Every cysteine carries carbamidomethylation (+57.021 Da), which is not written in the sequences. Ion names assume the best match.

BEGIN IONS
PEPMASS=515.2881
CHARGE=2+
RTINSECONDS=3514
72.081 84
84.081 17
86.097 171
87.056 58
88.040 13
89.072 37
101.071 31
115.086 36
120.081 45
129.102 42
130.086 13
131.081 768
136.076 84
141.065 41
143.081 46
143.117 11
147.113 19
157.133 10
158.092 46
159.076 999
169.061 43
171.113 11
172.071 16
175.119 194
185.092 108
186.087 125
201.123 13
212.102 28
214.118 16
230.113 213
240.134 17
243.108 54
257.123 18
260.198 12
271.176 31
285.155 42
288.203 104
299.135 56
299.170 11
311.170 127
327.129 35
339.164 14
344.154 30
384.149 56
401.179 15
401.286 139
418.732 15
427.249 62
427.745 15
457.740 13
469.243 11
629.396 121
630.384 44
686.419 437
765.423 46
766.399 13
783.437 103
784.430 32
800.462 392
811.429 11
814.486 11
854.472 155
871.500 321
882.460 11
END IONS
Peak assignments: {"immonium L/I": 86.097, "immonium N": 87.056, "immonium D": 88.040, "internal AA-CO": 115.086, "a2": 131.081, "b2-H2O": 141.065, "internal AA": 143.081, "internal GI-CO": 143.117, "y1-NH3": 158.092, "b2": 159.076, "internal GI": 171.113, "internal NG": 172.071, "y1": 175.119, "internal AN": 186.087, "b3-H2O": 212.102, "b3": 230.113, "internal ANG": 243.108, "internal AAN": 257.123, "y2-NH3": 271.176, "internal NGI": 285.155, "y2": 288.203, "b4-NH3": 327.129, "b4": 344.154, "b5-NH3": 384.149, "b5": 401.179, "y3": 401.286, "y8-H2O^2": 427.249, "y5": 629.396, "y6": 686.419, "y7-NH3": 783.437, "y7": 800.462, "y8-NH3": 854.472, "y8": 871.500}
Peptide matches:
  SAANGIDIIR (0.99)
PTMs: none | Error: +0.2 ppm | Share of listed intensity explained: 83% | Stretches of unproven order: S1-A2, I6-D7

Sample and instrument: The proteins underwent trypsin digestion.